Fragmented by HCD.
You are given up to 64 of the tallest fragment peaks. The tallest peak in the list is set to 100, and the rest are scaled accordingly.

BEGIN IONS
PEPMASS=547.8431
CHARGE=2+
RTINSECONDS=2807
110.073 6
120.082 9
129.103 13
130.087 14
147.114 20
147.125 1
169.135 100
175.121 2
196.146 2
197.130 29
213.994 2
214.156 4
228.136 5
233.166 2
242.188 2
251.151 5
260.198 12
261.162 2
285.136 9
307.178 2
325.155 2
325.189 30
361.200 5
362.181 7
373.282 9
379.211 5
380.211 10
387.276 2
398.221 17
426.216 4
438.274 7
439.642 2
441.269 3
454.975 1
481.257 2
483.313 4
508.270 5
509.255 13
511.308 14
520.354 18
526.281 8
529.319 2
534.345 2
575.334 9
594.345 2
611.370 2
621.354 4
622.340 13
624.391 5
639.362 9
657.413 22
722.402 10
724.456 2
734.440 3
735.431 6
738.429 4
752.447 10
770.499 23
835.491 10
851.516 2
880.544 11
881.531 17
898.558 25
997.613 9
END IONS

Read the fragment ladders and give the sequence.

The precursor at m/z 547.8431, charge 2+, has a neutral mass of 1093.672 Da.

y series (read from the C-terminus; start 19.018, water plus a proton):
y1 147.114: +128.096 = K
y2 260.198: +113.084 = L/I
y3 373.282: +113.084 = L/I
y4 520.354: +147.072 = F
y5 657.413: +137.059 = H
y6 770.499: +113.086 = L/I
y7 898.558: +128.059 = Q
Gap from the last y ion to MH+: 196.12 = perhaps P + V (order unknown)

b ladder, starting at 1.007 for a proton, read from the N-terminus:
b2 197.130: +196.123 = perhaps P + V (order unknown)
b3 325.189: +128.059 = Q
b4 438.274: +113.085 = L/I
b5 575.334: +137.060 = H
b6 722.402: +147.068 = F
b7 835.491: +113.089 = L/I
How far from the last b ion to MH+ minus water? 241.18 = perhaps K + L/I (order unknown)

Combined: <gap 196.123>QLHFLLK. These steps give only the mass of each gap. Leu and Ile weigh the same, so both are written L.

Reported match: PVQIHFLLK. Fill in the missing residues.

PV accounts for the 196.123 gap (calc. 196.121).
Peptide mass: 1093.665 Da (calculated).

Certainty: very strong, 99%
Peak annotations: 110.073 imm(H); 120.082 imm(F); 129.103 y(1)-H2O; 130.087 y(1)-NH3; 147.114 y(1); 169.135 a(2); 197.130 b(2); 228.136 int(VQ); 233.166 int(FL-CO); 242.188 y(2)-H2O; 251.151 int(IH); 260.198 y(2); 261.162 int(FL); 285.136 int(HF); 307.178 b(3)-H2O; 325.189 b(3); 373.282 y(3); 379.211 int(QIH); 398.221 int(IHF); 438.274 b(4); 441.269 y(7)-NH3^2; 511.308 int(IHFL); 520.354 y(4); 526.281 int(QIHF); 575.334 b(5); 657.413 y(5); 722.402 b(6); 770.499 y(6); 835.491 b(7); 881.531 y(7)-NH3; 898.558 y(7)